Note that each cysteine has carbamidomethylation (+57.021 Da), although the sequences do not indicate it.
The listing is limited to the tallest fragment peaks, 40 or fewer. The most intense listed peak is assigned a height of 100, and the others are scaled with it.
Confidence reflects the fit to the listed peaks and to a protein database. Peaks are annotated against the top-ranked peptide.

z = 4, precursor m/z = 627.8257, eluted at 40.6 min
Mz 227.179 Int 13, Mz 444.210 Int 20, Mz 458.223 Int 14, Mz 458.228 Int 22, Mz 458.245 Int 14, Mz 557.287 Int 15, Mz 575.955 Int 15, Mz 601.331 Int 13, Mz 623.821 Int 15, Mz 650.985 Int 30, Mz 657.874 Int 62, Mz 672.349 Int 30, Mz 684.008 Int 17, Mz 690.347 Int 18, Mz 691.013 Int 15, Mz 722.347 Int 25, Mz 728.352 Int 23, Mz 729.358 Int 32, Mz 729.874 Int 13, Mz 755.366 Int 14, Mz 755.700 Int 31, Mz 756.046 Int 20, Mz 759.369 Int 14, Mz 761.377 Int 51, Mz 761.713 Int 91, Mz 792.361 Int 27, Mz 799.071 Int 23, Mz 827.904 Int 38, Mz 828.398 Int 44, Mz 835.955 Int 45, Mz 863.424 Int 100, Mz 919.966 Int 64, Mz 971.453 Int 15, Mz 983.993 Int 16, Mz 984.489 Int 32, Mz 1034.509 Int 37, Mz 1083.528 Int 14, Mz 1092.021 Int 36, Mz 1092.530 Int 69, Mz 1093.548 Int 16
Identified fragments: 827.90 -> y13++ | 863.42 -> y14++ | 575.96 -> y14+++ | 919.97 -> y15++ | 983.99 -> y16++ | 1034.51 -> y17++ | 1092.02 -> y18++ | 728.35 -> y18+++ | 761.38 -> y19+++ | 799.07 -> y20+++ | 227.18 -> b2 | 690.35 -> y11-NH3++ | 1083.53 -> y18-NH3++ | 444.21 -> internal VDTQ | 458.22 -> internal DTQL | 761.71 -> y19+++ M+1 | 984.49 -> y16++ M+1 | 1092.53 -> y18++ M+1
First choice: ILVDTQLAEEEKEKM[+15.9949]EQLFAK
Confidence in the match: possible, 50%
Lower-ranked matches: ILVDTQLAEEEKEKMEQLFSK, possible, 40%

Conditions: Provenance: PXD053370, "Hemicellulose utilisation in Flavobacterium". The sample under study is from Flavobacterium sp. F52. Sample details: strain: DSM2064 (UW101); material: whole cells; medium: minimal A medium with xyloglucan. Proteins were cut into peptides with trypsin. The experiment used Orbitrap Fusion as its mass spectrometer.